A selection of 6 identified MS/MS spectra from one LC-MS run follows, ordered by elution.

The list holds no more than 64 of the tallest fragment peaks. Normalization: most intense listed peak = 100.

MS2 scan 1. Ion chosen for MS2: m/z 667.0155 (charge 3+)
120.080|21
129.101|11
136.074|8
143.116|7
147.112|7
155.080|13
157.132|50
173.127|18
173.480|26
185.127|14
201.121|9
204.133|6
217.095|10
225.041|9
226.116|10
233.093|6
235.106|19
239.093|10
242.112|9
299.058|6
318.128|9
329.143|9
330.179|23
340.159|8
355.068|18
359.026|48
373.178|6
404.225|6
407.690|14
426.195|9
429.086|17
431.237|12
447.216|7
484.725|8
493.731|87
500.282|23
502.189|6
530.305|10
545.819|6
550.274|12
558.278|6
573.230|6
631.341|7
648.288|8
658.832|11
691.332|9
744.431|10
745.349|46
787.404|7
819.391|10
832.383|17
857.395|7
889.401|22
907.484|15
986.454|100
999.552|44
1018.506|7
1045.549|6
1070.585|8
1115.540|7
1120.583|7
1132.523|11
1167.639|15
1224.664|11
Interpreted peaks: 120.08: imm. F, 129.10: y1-18, 147.11: y1, 157.13: a2, 185.13: b2, 226.12: int AGP, 318.13: int SET, 431.24: y3, 500.28: y9^2, 530.31: y4, 744.43: y6, 832.38: b9, 999.55: y9, 1070.59: y10, 1167.64: y11, 1224.66: y12
Top candidate: AISETMAAGPAPSATIVHFK
ID confidence: 90%
Error: +0.1 ppm | Bond coverage: 9 of 19 | Protein match: Tensin-1 isoform X3 (ROHU_023035, A0A498MRY7) | Species: Labeo rohita | Measured neutral mass: 1998.025 Da

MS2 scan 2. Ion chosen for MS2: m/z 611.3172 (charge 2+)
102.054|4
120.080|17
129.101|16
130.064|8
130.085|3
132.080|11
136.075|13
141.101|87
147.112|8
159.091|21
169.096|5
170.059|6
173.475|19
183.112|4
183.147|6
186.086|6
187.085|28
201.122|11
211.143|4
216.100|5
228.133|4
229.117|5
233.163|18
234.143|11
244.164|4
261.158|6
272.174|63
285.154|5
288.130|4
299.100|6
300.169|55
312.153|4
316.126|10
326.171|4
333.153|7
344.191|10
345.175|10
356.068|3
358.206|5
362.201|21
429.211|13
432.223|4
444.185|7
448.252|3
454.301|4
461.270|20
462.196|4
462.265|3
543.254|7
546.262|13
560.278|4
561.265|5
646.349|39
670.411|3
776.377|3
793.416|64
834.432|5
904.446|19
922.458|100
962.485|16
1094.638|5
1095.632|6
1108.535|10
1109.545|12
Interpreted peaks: 102.05: imm. E, 120.08: imm. F, 129.10: y1-18, 130.09: y1-17, 147.11: y1, 159.09: imm. W, 186.09: int GQ, 228.13: int QV, 234.14: y2, 272.17: a2, 285.15: int GQV, 300.17: b2, 316.13: int WE, 333.15: int FGQ, 344.19: y3-18, 345.18: y3-17, 362.20: y3, 429.21: b3, 432.22: int FGQV, 461.27: y4, 462.20: int EFGQ, 546.26: y9-17^2, 646.35: y6, 793.42: y7, 904.45: y8-18, 922.46: y8, 1108.54: y9, 1109.55: y9 isotope
Top candidate: LWEFGQVQSK
ID confidence: 99%
Error: +0.7 ppm | Bond coverage: 8 of 9 | Protein match: Alpha-kinase 1 (ROHU_018253, A0A498NF89) | Species: Labeo rohita | Measured neutral mass: 1220.620 Da

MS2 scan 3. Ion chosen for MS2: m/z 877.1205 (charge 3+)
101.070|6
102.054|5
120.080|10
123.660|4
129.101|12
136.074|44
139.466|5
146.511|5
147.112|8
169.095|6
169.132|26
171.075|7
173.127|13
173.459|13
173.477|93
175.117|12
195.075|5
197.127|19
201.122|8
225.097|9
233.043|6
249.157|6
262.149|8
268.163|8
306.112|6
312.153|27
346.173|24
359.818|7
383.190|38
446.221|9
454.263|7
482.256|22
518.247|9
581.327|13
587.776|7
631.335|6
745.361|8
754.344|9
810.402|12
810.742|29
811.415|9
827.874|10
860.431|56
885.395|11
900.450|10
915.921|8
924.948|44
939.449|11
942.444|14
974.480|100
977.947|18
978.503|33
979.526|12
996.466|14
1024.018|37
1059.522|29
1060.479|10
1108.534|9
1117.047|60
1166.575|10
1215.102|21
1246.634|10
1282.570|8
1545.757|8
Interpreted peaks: 101.07: imm. Q, 102.05: imm. E, 173.13: a2, 175.12: y1, 201.12: b2, 262.15: y2, 312.15: int PVD, 383.19: int PVDA, 482.26: int PVDAV, 581.33: int PVDAVV, 860.43: y15^2, 924.95: y16^2, 939.45: y8, 974.48: y17^2, 1024.02: y18^2, 1059.52: y19^2, 1108.53: y20-17^2, 1117.05: y20^2, 1166.58: y21^2, 1215.10: y22^2
Top candidate: SIPVDAVVEPEGEIVRPPPQEESR
ID confidence: 90%
Error: +0.1 ppm | Bond coverage: 11 of 23 | Measured neutral mass: 2628.340 Da

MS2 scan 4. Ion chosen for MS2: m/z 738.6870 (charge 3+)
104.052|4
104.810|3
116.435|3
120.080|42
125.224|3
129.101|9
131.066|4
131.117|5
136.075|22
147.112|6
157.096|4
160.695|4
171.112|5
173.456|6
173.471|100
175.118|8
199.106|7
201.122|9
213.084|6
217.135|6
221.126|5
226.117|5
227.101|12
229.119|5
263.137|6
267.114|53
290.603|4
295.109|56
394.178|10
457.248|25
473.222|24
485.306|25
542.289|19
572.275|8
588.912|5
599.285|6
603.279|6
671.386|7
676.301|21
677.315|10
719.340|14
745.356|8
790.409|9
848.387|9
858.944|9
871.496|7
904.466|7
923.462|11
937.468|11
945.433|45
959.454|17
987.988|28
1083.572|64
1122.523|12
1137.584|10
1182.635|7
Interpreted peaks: 104.05: imm. M, 120.08: imm. F, 136.08: imm. Y, 175.12: y1, 217.14: a2, 457.25: y4, 473.22: y8^2, 572.28: y5, 719.34: y6, 745.36: b6, 848.39: y7, 945.43: y8, 959.45: b8, 1122.52: b9
Top candidate: IMYSHLVDYFPEFDGPQR
ID confidence: 90%
Error: +6.3 ppm | Bond coverage: 9 of 17 | Measured neutral mass: 2213.039 Da
Probably mixed in: MYVPDSLWPQIK (2+), giving 147.11: y1, 295.11: b2, 394.18: b3, 485.31: y4, 671.39: y5, 871.50: y7, 1083.57: y9, 1182.64: y10

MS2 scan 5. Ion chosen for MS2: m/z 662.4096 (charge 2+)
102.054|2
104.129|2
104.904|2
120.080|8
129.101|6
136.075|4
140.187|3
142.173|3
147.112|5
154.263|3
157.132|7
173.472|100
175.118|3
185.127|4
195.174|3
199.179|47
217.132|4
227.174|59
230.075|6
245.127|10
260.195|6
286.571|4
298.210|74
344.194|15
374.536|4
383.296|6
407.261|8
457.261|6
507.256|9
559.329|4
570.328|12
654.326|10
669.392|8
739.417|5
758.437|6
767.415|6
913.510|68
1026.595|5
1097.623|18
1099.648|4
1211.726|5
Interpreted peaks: 120.08: imm. F, 129.10: y1-18, 136.08: imm. Y, 147.11: y1, 157.13: int LA-28, 185.13: int LA, 199.18: a2, 217.13: int PF-28, 227.17: b2, 245.13: int PF, 260.20: y2, 298.21: b3, 344.19: int PFV, 407.26: y3, 457.26: y7^2, 507.26: int PFVY, 570.33: y4, 654.33: int PFVYF, 669.39: y5, 913.51: y7, 1026.60: y8, 1097.62: y9
Top candidate: ILAIPFVYFLK
ID confidence: 99%
Error: +3.3 ppm | Bond coverage: 8 of 10 | Protein match: Retinol dehydrogenase 11 (H4Q32_001591, A0ABQ8MIH1) | Species: Labeo rohita | Measured neutral mass: 1322.805 Da

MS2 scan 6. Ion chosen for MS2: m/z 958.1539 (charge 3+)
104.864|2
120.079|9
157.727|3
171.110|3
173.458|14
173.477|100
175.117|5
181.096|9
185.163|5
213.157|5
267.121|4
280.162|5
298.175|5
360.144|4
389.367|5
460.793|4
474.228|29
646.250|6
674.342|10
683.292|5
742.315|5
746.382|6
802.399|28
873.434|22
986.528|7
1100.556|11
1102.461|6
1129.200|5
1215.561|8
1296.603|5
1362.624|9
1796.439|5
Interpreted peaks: 120.08: imm. F, 175.12: y1, 185.16: a2, 213.16: b2, 280.16: int PTV-18, 298.18: int PTV, 360.14: y3-17, 474.23: y4, 674.34: y6, 802.40: y8, 873.43: y9, 986.53: y10, 1100.56: y11, 1102.46: b10, 1215.56: b11, 1362.62: b12
Top candidate: VIDEPTSNMDIFPTVLNLAGASIPSDR
ID confidence: 90%
Error: +2.6 ppm | Bond coverage: 11 of 26 | Measured neutral mass: 2871.440 Da

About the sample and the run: Species of origin: Labeo rohita. SDS lysis, FASP trypsin digestion, C18 tip cleanup; 1 ug peptides on Easy-nLC 1200 with Orbitrap Fusion, 120 min gradient, DDA, label-free quantification. Sample conditions: material: intestine tissue; treatment: vehicle (PBS injection); time: 48 hours post infection. For digestion, trypsin was used. Instrument: Orbitrap Fusion (fragmentation by HCD).